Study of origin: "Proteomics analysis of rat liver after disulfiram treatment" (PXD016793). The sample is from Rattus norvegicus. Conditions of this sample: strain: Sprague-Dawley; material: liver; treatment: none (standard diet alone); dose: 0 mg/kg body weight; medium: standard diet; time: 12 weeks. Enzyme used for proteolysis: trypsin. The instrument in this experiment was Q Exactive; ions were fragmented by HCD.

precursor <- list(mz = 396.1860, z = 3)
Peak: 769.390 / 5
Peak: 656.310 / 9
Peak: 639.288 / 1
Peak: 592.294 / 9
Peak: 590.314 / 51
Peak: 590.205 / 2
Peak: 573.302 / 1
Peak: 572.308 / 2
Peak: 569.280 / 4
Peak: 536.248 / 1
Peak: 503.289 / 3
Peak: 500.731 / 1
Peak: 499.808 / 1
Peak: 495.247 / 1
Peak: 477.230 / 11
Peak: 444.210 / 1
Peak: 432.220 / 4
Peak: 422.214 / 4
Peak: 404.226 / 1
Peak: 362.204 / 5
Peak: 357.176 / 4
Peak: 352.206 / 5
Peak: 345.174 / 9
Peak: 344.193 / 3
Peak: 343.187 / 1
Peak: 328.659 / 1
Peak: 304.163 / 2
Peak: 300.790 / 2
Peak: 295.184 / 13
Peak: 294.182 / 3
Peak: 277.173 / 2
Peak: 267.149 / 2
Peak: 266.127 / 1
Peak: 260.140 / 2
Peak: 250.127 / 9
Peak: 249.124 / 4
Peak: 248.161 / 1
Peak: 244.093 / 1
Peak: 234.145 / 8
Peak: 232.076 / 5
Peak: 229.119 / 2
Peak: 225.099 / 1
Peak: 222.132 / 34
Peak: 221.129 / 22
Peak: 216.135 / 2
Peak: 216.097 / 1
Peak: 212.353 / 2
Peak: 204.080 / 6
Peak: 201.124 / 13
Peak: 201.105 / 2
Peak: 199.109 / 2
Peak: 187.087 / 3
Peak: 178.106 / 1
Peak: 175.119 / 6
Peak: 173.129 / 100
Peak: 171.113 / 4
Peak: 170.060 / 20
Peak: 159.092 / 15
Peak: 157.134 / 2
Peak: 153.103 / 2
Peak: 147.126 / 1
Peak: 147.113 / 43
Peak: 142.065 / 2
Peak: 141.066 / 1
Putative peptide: WC[Carbamidomethyl]ALSHQER (90%)
Modifications: carbamidomethylation on C2; Precursor error: +1.0 ppm; Observed mass: 1185.536 Da; Order taken from the database: C2-A3
Assigned peaks: 159.092 -> imm. W, 656.310 -> y(5), 175.119 -> y(1), 769.390 -> y(6), 569.280 -> y(4), 432.220 -> y(3), 304.163 -> y(2), 500.731 -> y(8)^2, 328.659 -> y(5)^2, 639.288 -> y(5)-NH3